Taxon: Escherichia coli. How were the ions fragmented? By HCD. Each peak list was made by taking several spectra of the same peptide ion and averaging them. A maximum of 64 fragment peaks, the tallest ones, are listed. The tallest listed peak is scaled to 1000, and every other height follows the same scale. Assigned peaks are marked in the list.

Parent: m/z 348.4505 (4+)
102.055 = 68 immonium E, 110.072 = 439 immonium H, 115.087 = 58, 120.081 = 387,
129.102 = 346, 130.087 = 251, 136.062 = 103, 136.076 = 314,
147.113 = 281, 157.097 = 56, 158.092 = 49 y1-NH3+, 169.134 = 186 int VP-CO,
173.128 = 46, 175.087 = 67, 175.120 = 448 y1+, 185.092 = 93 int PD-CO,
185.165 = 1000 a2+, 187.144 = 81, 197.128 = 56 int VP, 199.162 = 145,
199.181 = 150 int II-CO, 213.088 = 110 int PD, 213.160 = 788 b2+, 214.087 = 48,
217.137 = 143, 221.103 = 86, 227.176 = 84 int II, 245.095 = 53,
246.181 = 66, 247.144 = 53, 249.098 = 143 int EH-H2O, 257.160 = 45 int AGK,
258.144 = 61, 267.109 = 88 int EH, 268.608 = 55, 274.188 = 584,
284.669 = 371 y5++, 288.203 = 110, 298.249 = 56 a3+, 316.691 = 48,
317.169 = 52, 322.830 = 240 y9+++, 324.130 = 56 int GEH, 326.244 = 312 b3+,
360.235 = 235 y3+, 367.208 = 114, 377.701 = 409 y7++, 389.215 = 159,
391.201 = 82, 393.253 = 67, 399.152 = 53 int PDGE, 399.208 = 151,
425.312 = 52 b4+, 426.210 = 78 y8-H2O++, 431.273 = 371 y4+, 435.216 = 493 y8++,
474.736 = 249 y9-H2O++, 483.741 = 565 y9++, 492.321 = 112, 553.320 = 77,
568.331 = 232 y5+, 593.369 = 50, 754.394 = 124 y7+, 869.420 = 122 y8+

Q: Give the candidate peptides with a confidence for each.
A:
- VIIVPDGEHAGKR [99%]

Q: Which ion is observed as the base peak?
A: For m/z 185.165, the assignment is a2+: the first 2 residues (VI), charge 1+, minus CO.